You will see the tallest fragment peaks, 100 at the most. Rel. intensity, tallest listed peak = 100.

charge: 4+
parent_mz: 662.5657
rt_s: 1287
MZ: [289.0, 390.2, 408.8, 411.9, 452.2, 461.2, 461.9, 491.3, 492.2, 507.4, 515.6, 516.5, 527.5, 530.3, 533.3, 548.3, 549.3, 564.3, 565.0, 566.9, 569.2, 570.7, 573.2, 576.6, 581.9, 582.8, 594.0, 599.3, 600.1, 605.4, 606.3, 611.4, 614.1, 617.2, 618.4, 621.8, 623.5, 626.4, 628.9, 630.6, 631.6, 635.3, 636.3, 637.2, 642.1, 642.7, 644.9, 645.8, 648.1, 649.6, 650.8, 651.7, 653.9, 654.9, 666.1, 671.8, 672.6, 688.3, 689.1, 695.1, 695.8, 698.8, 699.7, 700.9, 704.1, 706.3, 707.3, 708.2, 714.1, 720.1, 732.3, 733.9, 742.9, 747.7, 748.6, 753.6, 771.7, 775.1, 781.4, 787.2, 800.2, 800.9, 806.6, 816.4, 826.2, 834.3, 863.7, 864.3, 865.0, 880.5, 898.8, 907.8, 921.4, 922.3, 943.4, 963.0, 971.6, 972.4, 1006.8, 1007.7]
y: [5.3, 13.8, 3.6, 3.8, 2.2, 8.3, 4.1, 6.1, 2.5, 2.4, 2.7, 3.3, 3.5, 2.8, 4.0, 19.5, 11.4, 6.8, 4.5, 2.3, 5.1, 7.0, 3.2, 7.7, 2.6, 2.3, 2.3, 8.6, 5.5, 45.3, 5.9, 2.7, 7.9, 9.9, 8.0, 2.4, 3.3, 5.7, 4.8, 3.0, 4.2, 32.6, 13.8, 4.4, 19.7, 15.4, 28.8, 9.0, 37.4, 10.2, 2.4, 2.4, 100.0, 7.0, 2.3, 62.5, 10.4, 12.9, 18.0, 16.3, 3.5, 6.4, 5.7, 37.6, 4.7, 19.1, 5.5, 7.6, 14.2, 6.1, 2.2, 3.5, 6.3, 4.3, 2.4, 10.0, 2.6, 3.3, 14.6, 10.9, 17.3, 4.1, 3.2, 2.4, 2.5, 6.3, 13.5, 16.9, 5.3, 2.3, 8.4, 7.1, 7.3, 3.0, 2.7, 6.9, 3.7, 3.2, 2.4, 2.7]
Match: VK(+229.16)HLDGEEDGSSDQSQASGTTGGR
Match confidence: 0.99
Modified residues: a TMT 6/10/11-plex tag on K2
Chemical formula: C102[13C]4H172N33[15N]O45
Monoisotopic mass: 2646.2320 Da
Precursor mass error: +0.6 ppm
Explained intensity: 42%
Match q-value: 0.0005
Protein: Melanoma-associated antigen D2 (MAGED2, Q9UNF1)
Residues: 180-203
Fragment ions:
390.2 → y4
461.2 → y10^2+
491.3 → y5
492.2 → y5 isotope
548.3 → y6
605.4 → b15^3+
617.2 → y7-H2O or y13-H2O^2+
635.3 → y7
636.3 → y7 isotope
648.1 → b16^3+
671.8 → b17^3+
688.3 → y8-H2O
700.9 → b18^3+
706.3 → y8
707.3 → y8 isotope
753.6 → b20^3+
787.2 → b21^3+
800.2 → b13^2+
834.3 → y9
864.3 → b14^2+
921.4 → y10
922.3 → y10 isotope

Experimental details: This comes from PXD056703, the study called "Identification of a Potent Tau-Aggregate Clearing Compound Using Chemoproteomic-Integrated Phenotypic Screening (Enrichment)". The material is from Homo sapiens. Sample details: strain: SH-SY5Y; material: cell lysate; extract: streptavidin enrichment of probe-labelled proteins. Peptides were generated by digestion with trypsin. Fragmentation by CID; spectra measured on Orbitrap Fusion Lumos. Fragments were measured at unit resolution, so match them within 0.5 m/z.